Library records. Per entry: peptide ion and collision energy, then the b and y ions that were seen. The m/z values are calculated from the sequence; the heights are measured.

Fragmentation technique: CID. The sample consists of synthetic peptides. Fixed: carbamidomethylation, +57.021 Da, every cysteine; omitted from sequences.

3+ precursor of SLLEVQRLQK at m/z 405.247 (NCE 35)
138.089	1	y2++
147.113	12	y1
201.123	999	b2
272.682	14	y4++
275.171	4	y2
314.207	106	b3
336.711	28	y5++
386.245	4	y6++
388.255	22	y3
413.743	12	b7++
443.250	28	b4
450.767	970	y7++
470.285	6	b8++
534.314	12	b9++
542.318	10	b5
544.357	51	y4
563.851	77	y9++
670.377	3	b6
672.415	6	y5
771.484	5	y6
826.478	1	b7
939.562	2	b8

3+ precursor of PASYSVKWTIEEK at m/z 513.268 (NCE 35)
147.113	5	y1
169.097	62	b2
256.129	45	b3
276.155	219	y2
310.169	4	y5++
367.198	9	b7++
403.208	58	y6++
405.198	29	y3
419.193	55	b4
460.237	81	b8++
467.256	137	y7++
506.225	37	b5
516.790	3	y8++
518.282	35	y4
560.306	57	y9++
567.303	17	b10++
605.293	94	b6
619.330	213	y5
631.824	139	b11++
641.838	67	y10++
685.354	999	y11++
696.346	31	b12++
720.872	728	y12++
733.388	84	b7
805.409	383	y6
919.467	8	b8
933.504	40	y7
1020.515	13	b9
1032.572	7	y8
1119.604	9	y9
1133.599	6	b10
1262.642	1	b11
1282.668	1	y10

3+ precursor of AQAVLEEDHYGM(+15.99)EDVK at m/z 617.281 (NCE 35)
181.108	1	y3++
200.103	59	b2
246.181	21	y2
271.140	49	b3
319.147	1	y5++
347.657	4	y6++
361.208	2	y3
370.208	19	b4
429.189	1	y7++
483.293	9	b5
490.251	1	y4
497.235	3	b9++
497.719	6	y8++
555.232	6	y9++
578.767	3	b10++
607.278	5	b11++
680.796	7	b12++
684.275	61	y11++
694.308	5	y6
740.817	220	y12++
741.378	220	b7
790.351	237	y13++
802.830	30	b14++
825.869	999	y14++
856.405	1	b8
857.371	4	y7
889.899	3	y15++
993.464	1	b9
994.430	3	y8
1109.457	1	y9
1156.527	1	b10
1360.584	1	b12
1367.542	1	y11